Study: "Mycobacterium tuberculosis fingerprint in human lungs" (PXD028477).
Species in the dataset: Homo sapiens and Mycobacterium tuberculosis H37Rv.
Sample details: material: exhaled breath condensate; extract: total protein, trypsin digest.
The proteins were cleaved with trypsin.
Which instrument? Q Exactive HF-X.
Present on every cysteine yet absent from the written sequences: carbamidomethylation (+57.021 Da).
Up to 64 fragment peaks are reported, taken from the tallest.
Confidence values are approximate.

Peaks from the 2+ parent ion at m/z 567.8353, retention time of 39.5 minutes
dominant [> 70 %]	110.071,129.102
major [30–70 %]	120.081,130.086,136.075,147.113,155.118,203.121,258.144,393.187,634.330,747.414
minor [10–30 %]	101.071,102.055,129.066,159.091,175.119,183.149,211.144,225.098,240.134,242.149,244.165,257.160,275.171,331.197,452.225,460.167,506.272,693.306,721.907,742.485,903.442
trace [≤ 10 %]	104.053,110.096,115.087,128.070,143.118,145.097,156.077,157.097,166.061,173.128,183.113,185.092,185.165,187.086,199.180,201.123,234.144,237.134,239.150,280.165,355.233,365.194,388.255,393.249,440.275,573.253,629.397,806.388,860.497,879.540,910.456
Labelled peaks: [(147.11, "y1 +K"), (275.17, "y2 +Q"), (388.26, "y3 +L"), (629.40, "y5 +QL"), (742.49, "y6 +I"), (879.54, "y7 +H"), (440.28, "y7²⁺"), (128.07, "b1 +(+27.99)-V"), (393.19, "b3 +QH"), (506.27, "b4 +I"), (634.33, "b5 +Q"), (747.41, "b6 +L"), (860.50, "b7 +L"), (129.10, "y1-H2O"), (130.09, "y1-NH3"), (257.16, "y2-H2O"), (258.14, "y2-NH3"), (365.19, "a3"), (355.23, "internal IQL"), (101.07, "imm. Q"), (110.07, "imm. H")]
Assignment: (+27.99)-VQHIQLLQK
Chance of being right: 0.90
Modifications: formylation on the N-terminus
Molecular formula: C51H87N15O14
Mass error: +0.3 ppm
Source protein: Fibrinogen alpha chain (FGA, P02671)
Protein positions: 149-157
Organism: Homo sapiens
Stretches of unproven order: none